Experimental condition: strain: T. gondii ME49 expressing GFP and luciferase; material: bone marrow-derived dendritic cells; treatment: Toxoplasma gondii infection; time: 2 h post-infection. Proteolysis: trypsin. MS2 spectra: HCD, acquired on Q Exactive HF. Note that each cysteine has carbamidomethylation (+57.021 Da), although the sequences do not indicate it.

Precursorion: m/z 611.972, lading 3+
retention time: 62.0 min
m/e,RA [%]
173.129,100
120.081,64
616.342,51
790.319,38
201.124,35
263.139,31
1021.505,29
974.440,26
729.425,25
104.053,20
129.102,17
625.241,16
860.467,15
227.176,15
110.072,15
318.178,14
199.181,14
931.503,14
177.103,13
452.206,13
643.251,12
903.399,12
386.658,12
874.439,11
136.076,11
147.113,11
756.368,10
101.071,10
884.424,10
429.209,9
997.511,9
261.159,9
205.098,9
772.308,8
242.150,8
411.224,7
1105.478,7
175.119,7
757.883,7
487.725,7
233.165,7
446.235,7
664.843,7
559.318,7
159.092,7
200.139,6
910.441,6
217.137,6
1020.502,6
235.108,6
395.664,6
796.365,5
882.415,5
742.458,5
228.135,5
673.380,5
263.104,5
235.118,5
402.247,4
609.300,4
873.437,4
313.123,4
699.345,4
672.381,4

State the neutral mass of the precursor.
First m/z − 1.00728, then × 3: 1832.894 Da.

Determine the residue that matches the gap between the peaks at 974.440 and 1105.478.
The spacing comes out at 131.038. That corresponds to methionine (M), residue mass 131.040.

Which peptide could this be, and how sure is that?
HGM(ox)EATFLAMLGLQGNK [99%]

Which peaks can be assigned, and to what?
147.113: y1 | 261.159: y2 | 318.178: y3 | 446.235: y4 | 559.318: y5 | 616.342: y6 | 729.425: y7 | 860.467: y8 | 931.503: y9 | 643.251: b6 | 790.319: b7 | 395.664: b7 2+ | 903.399: b8 | 452.206: b8 2+ | 974.440: b9 | 487.725: b9 2+ | 1105.478: b10 | 129.102: y1-H2O | 429.209: y4-NH3 | 625.241: b6-H2O | 313.123: b6-H2O 2+ | 772.308: b7-H2O | 386.658: b7-H2O 2+ | 910.441: b9-CH4SO | 242.150: int LQ | 101.071: immonium Q | 104.053: immonium M | 110.072: immonium H | 120.081: immonium F

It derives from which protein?
Cis-aconitate decarboxylase (Acod1, P54987), residues 217 to 233.

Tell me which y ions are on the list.
y1, y2, y3, y4, y5, y6, y7, y8 and y9.